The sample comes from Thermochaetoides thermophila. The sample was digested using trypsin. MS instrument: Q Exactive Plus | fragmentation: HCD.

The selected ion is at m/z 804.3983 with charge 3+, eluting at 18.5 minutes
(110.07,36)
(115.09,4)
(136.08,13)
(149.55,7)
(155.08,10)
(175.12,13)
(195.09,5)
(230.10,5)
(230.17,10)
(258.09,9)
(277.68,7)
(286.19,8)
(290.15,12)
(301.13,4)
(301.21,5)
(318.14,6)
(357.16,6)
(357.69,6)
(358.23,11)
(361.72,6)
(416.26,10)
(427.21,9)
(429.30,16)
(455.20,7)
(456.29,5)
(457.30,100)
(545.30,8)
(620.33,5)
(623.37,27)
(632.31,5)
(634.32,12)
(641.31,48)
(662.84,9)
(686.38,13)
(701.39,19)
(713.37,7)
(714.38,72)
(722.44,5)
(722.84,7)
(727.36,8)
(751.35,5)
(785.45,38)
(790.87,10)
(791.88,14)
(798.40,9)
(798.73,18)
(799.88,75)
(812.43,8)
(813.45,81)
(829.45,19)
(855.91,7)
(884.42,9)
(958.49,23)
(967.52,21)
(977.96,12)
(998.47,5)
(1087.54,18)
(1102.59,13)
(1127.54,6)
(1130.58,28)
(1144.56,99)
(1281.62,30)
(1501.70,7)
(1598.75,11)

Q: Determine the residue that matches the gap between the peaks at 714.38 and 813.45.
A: The two peaks differ by 99.07; this matches valine (V), residue mass 99.07.

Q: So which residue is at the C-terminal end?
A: That is arginine (R).

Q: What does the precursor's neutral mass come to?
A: The value is 2410.173 Da, the product of (m/z − 1.00728) and 3.

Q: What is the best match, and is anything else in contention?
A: (tmt)-AGVPC(cam)VPGYHGEEQGVEQLR, 0.99

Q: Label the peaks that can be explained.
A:
175.12: y1
416.26: y3
545.30: y4
701.39: y6
829.45: y7
958.49: y8
1087.54: y9
1144.56: y10
1281.62: y11
641.31: y11²⁺
722.84: y12²⁺
1501.70: y13
751.35: y13²⁺
1598.75: y14
799.88: y14²⁺
977.96: y17²⁺
301.21: b1
358.23: b2
457.30: b3
714.38: b5
813.45: b6
967.52: b8
1130.58: b9
634.32: b10²⁺
662.84: b11²⁺
727.36: b12²⁺
791.88: b13²⁺
855.91: b14²⁺
884.42: b15²⁺
998.47: b17²⁺
1127.54: y10-NH3
632.31: y11-H2O²⁺
790.87: y14-H2O²⁺
429.30: a3
686.38: a5
785.45: a6
1102.59: a9
798.40: p-H2O³⁺
798.73: p-NH3³⁺
155.08: int PG
195.09: int HG
230.10: int PC(cam)-CO
258.09: int PC(cam)
301.13: int YH
318.14: int PGY
357.16: int VPC(cam)
455.20: int PGYH
110.07: immonium H
136.08: immonium Y
230.17: whole tag

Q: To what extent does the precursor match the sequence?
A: Against the calculated m/z of 804.4040, the error is -7.1 ppm.

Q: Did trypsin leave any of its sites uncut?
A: No site was missed.